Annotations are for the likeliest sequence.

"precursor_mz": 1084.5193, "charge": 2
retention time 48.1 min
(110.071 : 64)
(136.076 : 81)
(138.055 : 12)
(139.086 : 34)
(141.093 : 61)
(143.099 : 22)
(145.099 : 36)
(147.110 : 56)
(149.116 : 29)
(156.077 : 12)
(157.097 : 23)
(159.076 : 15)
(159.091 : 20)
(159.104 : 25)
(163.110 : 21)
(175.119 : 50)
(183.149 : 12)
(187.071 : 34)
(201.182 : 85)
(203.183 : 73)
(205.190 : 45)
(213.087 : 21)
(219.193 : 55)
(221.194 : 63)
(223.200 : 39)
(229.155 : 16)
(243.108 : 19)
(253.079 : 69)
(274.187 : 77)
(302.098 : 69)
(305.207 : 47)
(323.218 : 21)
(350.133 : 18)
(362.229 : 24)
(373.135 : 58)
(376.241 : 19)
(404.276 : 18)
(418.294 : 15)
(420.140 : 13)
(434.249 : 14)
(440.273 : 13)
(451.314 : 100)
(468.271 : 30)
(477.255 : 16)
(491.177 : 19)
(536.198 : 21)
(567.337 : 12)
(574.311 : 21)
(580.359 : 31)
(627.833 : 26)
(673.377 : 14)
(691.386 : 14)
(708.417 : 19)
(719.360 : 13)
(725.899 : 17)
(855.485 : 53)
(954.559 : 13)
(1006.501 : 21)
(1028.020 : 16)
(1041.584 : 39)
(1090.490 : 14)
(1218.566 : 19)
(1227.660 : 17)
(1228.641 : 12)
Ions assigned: y1 +K(itraq8) 451.314, y2 +E 580.359, y3 +Q 708.417, y4 +F 855.485, y5 +V 954.559, y6 +S 1041.584, y7 +W 1227.660, b2 +DA 187.071, b3 +D 302.098, b4 +A 373.135, b5 +Y 536.198, y3-NH3 691.386, a2 159.076, int DAY 350.133, imm. Y 136.076, imm. W 159.091
Hits:
#1 DADAYYNQWSVFQEK(itraq8) (0.99)
Modifications: an iTRAQ 8-plex tag on K15
Calculated monoisotopic mass: 2167.0165 Da
Precursor error: +3.5 ppm
Matched intensity: 29%
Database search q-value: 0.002
Neutral mass: 2167.024 Da

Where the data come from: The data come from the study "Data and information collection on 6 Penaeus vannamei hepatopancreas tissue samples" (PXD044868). Taxonomy: Penaeus vannamei. Experimental condition: material: hepatopancreas; treatment: white spot syndrome virus infection; time: 12 h post infection. The proteins were cleaved with trypsin. The instrument in this experiment was Q Exactive HF.